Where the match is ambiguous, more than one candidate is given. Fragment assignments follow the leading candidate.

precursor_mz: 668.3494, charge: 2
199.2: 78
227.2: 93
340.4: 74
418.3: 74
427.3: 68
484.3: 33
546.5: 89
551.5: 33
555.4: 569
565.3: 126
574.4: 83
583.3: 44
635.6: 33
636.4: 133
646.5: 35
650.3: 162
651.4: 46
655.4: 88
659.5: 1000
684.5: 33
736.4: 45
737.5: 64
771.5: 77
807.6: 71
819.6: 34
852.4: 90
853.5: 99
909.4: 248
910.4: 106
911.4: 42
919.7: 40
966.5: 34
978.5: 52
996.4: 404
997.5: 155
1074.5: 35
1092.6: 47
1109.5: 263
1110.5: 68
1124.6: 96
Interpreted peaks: y3 = 418.3, y4 = 565.3, y5 = 636.4, y6 = 737.5, y7 = 852.4, y8 = 909.4, y9 = 996.4, y10 = 1109.5, y10²⁺ = 555.4, b2 = 227.2, b3 = 340.4, b4 = 427.3, b5 = 484.3, b8 = 771.5, y9-H2O = 978.5, y10-NH3 = 1092.6, y10-H2O²⁺ = 546.5, a2 = 199.2, precursor-H2O²⁺ = 659.5, y8 isotope = 910.4, y9 isotope = 997.5, y10 isotope = 1110.5
Match: LLISGDTAFNER
Confidence: 99%
Modified residues: none
Elemental formula: C58H94N16O20
Precursor mass error: +0.9 ppm
Observed mass: 1334.684 Da
Order not shown by the fragments: N10-R12

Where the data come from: The study covers Bathymodiolus thermophilus and Bathymodiolus azoricus. Experimental condition: material: gill tissue. Proteins were proteolysed with trypsin. Expect fragment mass errors of up to 0.5 m/z.